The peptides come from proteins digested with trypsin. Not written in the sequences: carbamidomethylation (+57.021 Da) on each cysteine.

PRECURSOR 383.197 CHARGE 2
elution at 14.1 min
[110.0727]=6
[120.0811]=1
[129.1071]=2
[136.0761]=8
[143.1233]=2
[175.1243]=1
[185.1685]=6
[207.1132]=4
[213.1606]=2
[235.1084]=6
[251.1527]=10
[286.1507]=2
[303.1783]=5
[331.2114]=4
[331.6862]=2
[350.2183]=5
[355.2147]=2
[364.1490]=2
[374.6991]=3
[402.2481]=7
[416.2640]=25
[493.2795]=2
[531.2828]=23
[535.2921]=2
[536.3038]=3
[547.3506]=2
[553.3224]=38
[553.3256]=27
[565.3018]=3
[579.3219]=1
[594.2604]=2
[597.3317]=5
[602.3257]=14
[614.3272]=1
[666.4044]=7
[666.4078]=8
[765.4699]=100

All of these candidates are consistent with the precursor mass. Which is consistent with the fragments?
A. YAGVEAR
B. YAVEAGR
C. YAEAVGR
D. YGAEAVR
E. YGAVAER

Candidate C.

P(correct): 99%
Labelled peaks: 136.0761 Imm-Y | 207.1132 a2 | 235.1084 b2 | 331.2114 y3 | 364.1490 b3 | 402.2481 y4 | 531.2828 y5 | 602.3257 y6